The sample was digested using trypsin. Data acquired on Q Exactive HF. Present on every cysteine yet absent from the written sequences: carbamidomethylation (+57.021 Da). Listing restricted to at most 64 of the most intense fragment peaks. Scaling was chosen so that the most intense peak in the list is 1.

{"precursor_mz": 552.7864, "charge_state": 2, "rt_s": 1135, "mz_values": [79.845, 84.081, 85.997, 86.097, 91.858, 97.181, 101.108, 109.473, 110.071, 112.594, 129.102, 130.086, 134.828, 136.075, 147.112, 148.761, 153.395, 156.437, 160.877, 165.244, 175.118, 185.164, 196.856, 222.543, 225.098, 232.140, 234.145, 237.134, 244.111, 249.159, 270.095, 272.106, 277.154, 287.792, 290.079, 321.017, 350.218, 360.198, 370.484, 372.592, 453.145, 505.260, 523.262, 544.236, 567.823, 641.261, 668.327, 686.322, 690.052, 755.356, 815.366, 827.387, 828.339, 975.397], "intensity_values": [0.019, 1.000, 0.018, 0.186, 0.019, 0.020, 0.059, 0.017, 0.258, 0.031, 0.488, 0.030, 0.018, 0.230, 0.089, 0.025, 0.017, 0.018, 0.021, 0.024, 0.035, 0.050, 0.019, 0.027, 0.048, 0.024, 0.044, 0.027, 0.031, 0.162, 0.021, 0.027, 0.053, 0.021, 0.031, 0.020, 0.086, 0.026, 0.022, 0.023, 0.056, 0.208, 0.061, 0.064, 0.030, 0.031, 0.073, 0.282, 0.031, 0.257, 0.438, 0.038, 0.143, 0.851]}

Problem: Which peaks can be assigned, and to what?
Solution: 147.112 [y1], 234.145 [y2], 505.260 [y5], 668.327 [y6], 755.356 [y7], 350.218 [b3], 129.102 [y1-H2O], 130.086 [y1-NH3], 185.164 [a2], 84.081 [immonium K-NH3], 86.097 [immonium L/I], 101.108 [immonium K], 110.071 [immonium H], 136.075 [immonium Y]

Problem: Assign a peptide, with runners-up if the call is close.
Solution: IVHSYPSSSK
Estimated probability: 99%
Other candidates: none close
Apparently also in the isolation window: KCEYYQGR/2 at m/z 552.25, with 175.118 [y1], 232.140 [y2], 360.198 [y3], 523.262 [y4], 686.322 [y5], 815.366 [y6], 975.397 [y7]